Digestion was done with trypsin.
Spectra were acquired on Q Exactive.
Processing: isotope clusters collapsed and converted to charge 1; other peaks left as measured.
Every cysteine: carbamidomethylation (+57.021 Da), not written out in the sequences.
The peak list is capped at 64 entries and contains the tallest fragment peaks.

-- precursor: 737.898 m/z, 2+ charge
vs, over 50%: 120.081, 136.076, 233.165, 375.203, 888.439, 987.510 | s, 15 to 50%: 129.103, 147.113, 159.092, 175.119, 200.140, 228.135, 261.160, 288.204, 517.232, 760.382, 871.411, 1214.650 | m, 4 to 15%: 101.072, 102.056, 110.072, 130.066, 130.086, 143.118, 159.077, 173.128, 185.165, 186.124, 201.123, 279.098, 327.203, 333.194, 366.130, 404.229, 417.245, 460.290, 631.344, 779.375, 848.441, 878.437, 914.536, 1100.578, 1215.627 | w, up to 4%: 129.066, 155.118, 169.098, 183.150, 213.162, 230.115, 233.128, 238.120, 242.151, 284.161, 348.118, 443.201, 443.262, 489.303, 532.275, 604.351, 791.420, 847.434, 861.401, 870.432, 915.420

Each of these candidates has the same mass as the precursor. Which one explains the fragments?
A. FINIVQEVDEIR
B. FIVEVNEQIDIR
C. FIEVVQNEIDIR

Option: A; peptide: FINIVQEVDEIR.

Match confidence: confident
Fragment matches:
* 987.510 = y8
* 120.081 = Imm-F
* 375.203 = b3
* 888.439 = y7
* 233.165 = a2
* 1214.650 = y10
* 228.135 = internal IN
* 261.160 = b2
* 200.140 = internal IN-CO
* 871.411 = y7-NH3
* 288.204 = y2
* 760.382 = y6
* 175.119 = y1
* 1100.578 = y9
* 327.203 = internal NIV
* 102.056 = Imm-E
* 631.344 = y5
* 101.072 = Imm-Q
* 417.245 = y3
* 185.165 = internal IV-CO
* 870.432 = y7-H2O
* 213.162 = internal IV
* 532.275 = y4